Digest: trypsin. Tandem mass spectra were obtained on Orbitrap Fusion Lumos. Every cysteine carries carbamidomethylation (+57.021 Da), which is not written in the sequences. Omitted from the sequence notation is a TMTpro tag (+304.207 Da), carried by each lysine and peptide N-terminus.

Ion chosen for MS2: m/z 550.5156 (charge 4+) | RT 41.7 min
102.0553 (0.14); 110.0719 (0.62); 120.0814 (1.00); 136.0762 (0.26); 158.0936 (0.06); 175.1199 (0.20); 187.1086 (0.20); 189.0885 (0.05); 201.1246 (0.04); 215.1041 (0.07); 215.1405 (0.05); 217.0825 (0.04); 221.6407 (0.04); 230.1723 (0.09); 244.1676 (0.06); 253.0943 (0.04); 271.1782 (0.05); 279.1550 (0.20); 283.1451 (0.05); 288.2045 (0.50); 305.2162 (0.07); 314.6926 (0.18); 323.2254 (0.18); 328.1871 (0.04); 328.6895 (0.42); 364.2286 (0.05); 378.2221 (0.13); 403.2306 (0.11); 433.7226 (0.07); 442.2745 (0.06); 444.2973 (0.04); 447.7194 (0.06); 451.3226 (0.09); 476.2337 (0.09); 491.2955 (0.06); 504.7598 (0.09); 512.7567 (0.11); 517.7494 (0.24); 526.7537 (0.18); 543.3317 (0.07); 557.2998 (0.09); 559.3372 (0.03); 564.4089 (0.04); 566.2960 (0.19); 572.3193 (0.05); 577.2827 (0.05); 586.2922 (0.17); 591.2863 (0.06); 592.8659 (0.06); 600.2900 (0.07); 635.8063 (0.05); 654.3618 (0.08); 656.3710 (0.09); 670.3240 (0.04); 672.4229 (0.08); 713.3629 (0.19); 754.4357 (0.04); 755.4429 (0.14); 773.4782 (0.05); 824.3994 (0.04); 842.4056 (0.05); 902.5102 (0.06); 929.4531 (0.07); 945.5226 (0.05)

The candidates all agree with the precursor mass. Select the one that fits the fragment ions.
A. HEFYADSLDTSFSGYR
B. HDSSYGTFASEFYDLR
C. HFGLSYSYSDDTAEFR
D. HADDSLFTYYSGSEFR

B, HDSSYGTFASEFYDLR. Ion types: b and y; matched: 3 for A, 15 for B, 3 for C and 3 for D.

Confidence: 99%
Labelled peaks: 120.0814 Imm-F, 110.0719 Imm-H, 288.2045 y2, 136.0762 Imm-Y, 517.7494 b7-H2O^2, 279.1550 b2^2, 175.1199 y1, 713.3629 y5, 566.2960 y4, 526.7537 b7^2, 102.0553 Imm-E, 403.2306 y3, 557.2998 b2, 476.2337 b6^2, 305.2162 whole tag, 600.2900 b8^2, 591.2863 b8-H2O^2, 447.7194 b5^2, 442.2745 b1, 158.0936 y1-NH3, 271.1782 y2-NH3, 842.4056 y6, 189.0885 internal-SE-CO, 635.8063 b9^2, 221.6407 b1^2, 670.3240 b10-H2O^2, 824.3994 y6-H2O, 217.0825 internal-SE